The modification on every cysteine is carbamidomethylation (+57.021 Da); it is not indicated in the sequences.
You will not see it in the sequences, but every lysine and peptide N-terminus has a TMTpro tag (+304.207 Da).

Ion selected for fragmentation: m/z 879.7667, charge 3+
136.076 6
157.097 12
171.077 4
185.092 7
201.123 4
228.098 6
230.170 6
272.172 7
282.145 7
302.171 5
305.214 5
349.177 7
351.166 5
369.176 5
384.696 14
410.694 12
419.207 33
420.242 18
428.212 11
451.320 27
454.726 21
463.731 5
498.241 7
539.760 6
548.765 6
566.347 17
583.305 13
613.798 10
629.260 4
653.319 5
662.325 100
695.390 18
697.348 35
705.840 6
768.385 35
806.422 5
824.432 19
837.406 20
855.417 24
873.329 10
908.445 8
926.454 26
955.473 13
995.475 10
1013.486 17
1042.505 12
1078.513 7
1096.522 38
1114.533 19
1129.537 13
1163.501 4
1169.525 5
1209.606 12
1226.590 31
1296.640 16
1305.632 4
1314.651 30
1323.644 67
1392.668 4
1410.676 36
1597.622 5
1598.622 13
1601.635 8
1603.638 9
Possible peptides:
#1 DYNASASTISPPSSMEEDK, 0.99
Modified residues: only the fixed ones
Monoisotopic mass: 2636.2773 Da
Error: +0.4 ppm
Intensity explained: 78%
Backbone bonds with an ion: 18 of 18
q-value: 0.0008
Organism: Mus musculus
Peak annotations:
136.076 → imm. Y
157.097 → int(SP-CO)
185.092 → int(SP)
201.123 → int(IS)
282.145 → int(SPP)
302.171 → int(STI)
305.214 → intact tag
369.176 → int(SPPS)
420.242 → b1
451.320 → y1
566.347 → y2
583.305 → b2
613.798 → y8^2
629.260 → int(PPSSME)
653.319 → y9-H2O^2
662.325 → y9^2
695.390 → y3
697.348 → b3
705.840 → y10^2
768.385 → b4
806.422 → y4-H2O
824.432 → y4
837.406 → b5-H2O
855.417 → b5
908.445 → b6-H2O
926.454 → b6
955.473 → y5
995.475 → b7-H2O
1013.486 → b7
1042.505 → y6
1096.522 → b8-H2O
1114.533 → b8
1129.537 → y7
1209.606 → b9-H2O
1226.590 → y8
1296.640 → b10-H2O
1305.632 → y9-H2O
1314.651 → b10
1323.644 → y9
1392.668 → y10-H2O
1410.676 → y10

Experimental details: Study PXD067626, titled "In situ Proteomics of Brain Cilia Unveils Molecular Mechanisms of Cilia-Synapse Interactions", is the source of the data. The biological material was derived from Mus musculus. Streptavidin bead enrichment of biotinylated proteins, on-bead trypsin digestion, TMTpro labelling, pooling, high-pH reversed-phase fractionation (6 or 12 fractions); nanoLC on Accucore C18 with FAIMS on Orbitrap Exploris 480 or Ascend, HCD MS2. Experimental condition: extract: streptavidin-enriched biotinylated proteins; fraction: fraction 3. Proteins were subjected to digestion with trypsin. Peptide fragmentation: HCD.